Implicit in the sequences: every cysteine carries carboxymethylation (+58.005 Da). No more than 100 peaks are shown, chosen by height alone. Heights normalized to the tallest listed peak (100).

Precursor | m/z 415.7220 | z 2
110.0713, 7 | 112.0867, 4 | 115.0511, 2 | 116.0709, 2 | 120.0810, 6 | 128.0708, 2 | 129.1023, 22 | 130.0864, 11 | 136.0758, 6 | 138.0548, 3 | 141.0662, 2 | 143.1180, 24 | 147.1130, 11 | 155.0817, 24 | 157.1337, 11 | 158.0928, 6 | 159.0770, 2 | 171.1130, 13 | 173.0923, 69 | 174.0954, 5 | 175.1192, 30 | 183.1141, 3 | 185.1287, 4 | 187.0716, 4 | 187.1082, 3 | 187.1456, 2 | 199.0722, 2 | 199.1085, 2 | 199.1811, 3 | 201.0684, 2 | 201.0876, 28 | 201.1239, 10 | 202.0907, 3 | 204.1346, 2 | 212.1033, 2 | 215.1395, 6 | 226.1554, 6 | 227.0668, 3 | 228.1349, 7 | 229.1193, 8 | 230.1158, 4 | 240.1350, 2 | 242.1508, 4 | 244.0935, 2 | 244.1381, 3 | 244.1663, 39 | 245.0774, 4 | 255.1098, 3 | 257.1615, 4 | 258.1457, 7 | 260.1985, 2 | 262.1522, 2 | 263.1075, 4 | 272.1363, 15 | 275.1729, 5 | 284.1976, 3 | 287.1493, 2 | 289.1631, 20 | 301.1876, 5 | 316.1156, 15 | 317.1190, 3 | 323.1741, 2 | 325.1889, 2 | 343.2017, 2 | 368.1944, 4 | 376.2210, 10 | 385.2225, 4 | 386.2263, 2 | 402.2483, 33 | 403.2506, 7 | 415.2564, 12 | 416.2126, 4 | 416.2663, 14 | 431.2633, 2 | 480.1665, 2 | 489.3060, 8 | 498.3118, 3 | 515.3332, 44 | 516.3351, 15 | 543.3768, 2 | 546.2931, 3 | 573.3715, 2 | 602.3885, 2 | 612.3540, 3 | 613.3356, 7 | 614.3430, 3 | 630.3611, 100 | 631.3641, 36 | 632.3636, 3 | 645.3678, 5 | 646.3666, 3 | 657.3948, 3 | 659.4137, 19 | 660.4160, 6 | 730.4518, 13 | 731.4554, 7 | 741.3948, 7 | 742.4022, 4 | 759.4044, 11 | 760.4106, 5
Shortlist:
1) AEDLLNR - 0.99
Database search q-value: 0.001
From protein: Golgin subfamily A member 5 (GOLGA5, Q8TBA6)
Protein's organism: Homo sapiens
Neutral mass: 829.429 Da
Order not fixed by the main ion series: none
Assigned peaks: 112.0867 [Imm-R-17], 158.0928 [y1-17], 173.0923 [a2], 174.0954 [a2 13C], 175.1192 [y1], 201.0876 [b2], 201.1239 [int DL-28], 202.0907 [b2 13C], 227.0668 [int ED-18], 228.1349 [int LN], 229.1193 [int DL], 245.0774 [int ED], 272.1363 [y2-17], 289.1631 [y2], 316.1156 [b3], 317.1190 [b3 13C], 385.2225 [y3-17], 386.2263 [y3-17 13C], 402.2483 [y3], 403.2506 [y3 13C], 515.3332 [y4], 516.3351 [y4 13C], 612.3540 [y5-18], 613.3356 [y5-17], 614.3430 [y5-17 13C], 630.3611 [y5], 631.3641 [y5 13C], 632.3636 [y5 13C2], 741.3948 [y6-18], 742.4022 [y6-18 13C], 759.4044 [y6], 760.4106 [y6 13C]

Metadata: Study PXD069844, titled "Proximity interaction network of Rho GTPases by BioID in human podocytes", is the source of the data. This sample is of Homo sapiens origin. Sample conditions: material: immortalized podocytes, streptavidin pulldown; treatment: BioID bait Cdc42; genotype: wild type. Peptides were produced with trypsin as the protease. The measurements were made on Orbitrap Fusion.